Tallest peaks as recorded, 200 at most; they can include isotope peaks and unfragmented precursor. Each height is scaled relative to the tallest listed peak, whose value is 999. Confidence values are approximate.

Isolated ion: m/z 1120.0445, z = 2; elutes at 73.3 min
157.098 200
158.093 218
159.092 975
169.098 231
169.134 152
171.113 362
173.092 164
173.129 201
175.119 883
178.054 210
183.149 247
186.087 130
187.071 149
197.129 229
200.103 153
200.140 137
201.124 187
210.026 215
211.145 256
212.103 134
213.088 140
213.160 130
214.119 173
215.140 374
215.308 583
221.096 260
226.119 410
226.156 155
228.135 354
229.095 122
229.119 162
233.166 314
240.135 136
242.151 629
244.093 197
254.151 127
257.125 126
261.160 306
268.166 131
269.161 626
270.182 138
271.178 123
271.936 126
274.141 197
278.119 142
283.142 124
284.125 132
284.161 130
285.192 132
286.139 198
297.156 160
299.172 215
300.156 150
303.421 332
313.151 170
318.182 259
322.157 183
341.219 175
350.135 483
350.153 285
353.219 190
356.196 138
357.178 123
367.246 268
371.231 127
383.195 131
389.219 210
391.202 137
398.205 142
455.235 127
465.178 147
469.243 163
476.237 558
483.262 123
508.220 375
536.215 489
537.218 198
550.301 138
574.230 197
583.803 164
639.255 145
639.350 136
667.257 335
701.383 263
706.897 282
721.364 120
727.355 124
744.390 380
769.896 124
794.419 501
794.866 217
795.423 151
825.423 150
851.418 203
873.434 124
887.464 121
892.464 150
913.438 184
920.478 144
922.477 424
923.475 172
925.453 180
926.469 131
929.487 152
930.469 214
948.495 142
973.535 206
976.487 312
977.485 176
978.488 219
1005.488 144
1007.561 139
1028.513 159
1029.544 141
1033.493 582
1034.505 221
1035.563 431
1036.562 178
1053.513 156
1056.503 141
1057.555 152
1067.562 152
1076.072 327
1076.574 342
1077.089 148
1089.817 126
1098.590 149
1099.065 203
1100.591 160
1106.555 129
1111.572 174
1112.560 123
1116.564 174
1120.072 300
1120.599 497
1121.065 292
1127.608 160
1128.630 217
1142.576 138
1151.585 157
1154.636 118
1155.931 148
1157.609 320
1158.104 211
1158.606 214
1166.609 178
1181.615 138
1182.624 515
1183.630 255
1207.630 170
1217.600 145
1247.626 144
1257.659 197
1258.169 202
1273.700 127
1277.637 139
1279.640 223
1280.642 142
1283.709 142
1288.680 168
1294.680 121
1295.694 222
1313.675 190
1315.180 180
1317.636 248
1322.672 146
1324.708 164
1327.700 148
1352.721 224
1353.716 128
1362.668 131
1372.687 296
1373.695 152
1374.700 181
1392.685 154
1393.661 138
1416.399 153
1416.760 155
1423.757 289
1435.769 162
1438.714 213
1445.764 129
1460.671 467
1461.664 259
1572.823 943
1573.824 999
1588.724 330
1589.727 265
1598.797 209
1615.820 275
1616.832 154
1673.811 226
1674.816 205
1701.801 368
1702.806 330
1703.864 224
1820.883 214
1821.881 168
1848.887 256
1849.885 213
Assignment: ADYWMPLRPQSDGALFLGAM
Confidence: probable
Chemical formula: C102H151N25O28S2; Precursor mass error: +6.4 ppm; Share of listed intensity explained: 27%; Bond coverage: 11 of 19; From protein: Nitrite oxidoreductase, alpha subunit (nxrA, A0A0S4KRS1); Protein positions: 345-364; Organism: Candidatus Nitrospira
Peak assignments:
159.092: imm. W
187.071: b2
221.096: y2
242.151: int GAL
244.093: int DGA
278.119: y3
313.151: int PQS
318.182: int FLG
350.135: b3
357.178: int DGAL
367.246: int PLR
389.219: int GALF
391.202: y4
465.178: int DYW
508.220: a4
536.215: b4
537.218: b4 13C
667.257: b5
794.866: b14²⁺
1033.493: b8
1034.505: b8 13C
1460.671: b12
1461.664: b12 13C
1572.823: y15
1573.824: y15 13C
1588.724: b14
1589.727: b14 13C
1673.811: a15
1674.816: a15 13C
1701.801: b15
1702.806: b15 13C
1703.864: y16
1820.883: a16
1821.881: a16 13C
1848.887: b16
1849.885: b16 13C

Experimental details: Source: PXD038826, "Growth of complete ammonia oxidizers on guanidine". Sample: Candidatus Nitrospira inopinata. The peptides come from proteins digested with trypsin. Data were collected with HCD fragmentation on Q Exactive HF.